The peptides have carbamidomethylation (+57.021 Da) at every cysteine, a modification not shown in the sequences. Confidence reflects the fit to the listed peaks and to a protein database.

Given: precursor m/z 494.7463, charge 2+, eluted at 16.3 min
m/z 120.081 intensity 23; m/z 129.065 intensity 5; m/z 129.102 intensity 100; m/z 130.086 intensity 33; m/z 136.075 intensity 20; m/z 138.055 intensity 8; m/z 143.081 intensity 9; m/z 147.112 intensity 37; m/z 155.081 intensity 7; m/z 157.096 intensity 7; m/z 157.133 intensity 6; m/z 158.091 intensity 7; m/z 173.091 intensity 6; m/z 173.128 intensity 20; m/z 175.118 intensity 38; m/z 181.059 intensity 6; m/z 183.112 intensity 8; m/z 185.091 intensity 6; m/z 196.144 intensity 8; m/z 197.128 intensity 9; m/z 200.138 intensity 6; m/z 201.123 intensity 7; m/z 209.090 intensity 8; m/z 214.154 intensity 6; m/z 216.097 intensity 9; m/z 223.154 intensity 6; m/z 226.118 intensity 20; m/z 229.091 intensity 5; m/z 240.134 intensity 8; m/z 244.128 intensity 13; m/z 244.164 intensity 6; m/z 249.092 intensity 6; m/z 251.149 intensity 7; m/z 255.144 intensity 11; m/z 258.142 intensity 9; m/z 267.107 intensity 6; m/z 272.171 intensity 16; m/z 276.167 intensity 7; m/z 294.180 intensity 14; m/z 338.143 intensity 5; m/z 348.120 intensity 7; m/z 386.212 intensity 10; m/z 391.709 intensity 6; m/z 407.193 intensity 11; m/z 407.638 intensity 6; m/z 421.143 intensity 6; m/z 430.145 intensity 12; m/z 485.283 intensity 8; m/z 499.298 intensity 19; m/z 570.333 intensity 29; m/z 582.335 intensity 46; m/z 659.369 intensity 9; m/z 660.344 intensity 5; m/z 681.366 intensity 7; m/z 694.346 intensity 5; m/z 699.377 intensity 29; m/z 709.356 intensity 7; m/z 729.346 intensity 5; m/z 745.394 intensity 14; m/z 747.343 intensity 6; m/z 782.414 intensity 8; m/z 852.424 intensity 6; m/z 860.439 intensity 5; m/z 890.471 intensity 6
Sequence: AAM[Oxidation]EAINPR [high]
Calculated monoisotopic mass: 987.4808 Da | Precursor mass error: -2.7 ppm | Protein match: Elongator complex protein 1 (Elp1, Q7TT37) | Residues whose order the peaks leave open: none
Fragment assignments: 143.081 (b2) | 158.091 (y1-NH3) | 175.118 (y1) | 226.118 (b3-CH4SO) | 255.144 (y2-NH3) | 272.171 (y2) | 348.120 (int. AM[Oxidation]E) | 386.212 (y3) | 499.298 (y4) | 570.333 (y5) | 681.366 (y6-H2O) | 699.377 (y6) | 782.414 (y7-CH4SO)

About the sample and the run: Taxonomy: Mus musculus. Proteomic profiling of mouse male germ cells isolated at nine sub-stages of spermatogenesis, from spermatogonia through meiosis to round spermatids. Each sample's peptides were split into five high-pH fractions and each fraction was analysed three times. Recorded for this sample: material: male germ cells; fraction: fraction 1. The proteins underwent trypsin digestion. Spectra from Q Exactive HF, fragmentation method HCD.